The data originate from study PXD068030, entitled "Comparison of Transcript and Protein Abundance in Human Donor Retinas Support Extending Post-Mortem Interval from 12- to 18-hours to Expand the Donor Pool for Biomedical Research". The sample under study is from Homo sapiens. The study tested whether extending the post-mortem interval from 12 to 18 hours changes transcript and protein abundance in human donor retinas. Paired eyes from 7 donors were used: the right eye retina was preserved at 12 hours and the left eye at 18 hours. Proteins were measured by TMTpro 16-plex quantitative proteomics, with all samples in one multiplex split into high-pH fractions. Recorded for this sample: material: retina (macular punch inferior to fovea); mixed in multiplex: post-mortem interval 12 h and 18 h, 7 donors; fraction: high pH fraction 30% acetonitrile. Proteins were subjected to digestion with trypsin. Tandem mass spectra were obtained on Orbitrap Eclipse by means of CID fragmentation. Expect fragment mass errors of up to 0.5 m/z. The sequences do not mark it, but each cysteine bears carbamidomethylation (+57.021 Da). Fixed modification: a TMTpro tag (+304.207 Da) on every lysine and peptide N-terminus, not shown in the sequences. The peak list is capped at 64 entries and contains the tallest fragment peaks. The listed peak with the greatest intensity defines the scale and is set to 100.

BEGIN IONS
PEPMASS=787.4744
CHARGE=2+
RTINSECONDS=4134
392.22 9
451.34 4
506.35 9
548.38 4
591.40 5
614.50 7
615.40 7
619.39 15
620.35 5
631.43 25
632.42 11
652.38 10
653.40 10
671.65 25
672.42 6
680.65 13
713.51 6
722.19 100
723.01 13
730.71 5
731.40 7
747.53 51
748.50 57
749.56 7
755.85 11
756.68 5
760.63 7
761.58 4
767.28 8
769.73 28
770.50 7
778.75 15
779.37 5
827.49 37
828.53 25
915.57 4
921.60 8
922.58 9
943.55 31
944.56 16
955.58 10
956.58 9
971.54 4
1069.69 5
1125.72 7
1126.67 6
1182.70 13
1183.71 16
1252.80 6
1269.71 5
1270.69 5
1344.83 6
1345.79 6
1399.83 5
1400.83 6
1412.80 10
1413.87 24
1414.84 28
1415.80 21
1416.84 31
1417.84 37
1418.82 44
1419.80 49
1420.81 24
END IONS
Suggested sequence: SGGLQPVPIVFR
Probability: 0.99
Elemental formula: C67[13C]7H121N17[15N]2O18
Monoisotopic mass: 1572.9313 Da
Explained intensity: 30%
Bond coverage: 7 of 11
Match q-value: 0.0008
From protein: Pyruvate dehydrogenase E1 component subunit beta, mitochondrial (PDHB, P11177)
Position in protein: 134-145
Taxon: Homo sapiens
Observed mass: 1572.934 Da
Peptide ends: one end was not made by the enzyme
Order not fixed by the main ion series: P6-V7, P8-V10
Assigned peaks: 392.22: b1, 506.35: b3, 591.40: a4, 614.50: y5-NH3, 619.39: b4, 620.35: b4 isotope, 631.43: y5, 632.42: y5 isotope, 713.51: y6-NH3, 747.53: b5, 778.75: prec-H2O^2+, 827.49: y7, 828.53: y7 isotope, 915.57: a7, 943.55: b7, 944.56: b7 isotope, 955.58: y8, 1182.70: y11, 1252.80: b10, 1399.83: b11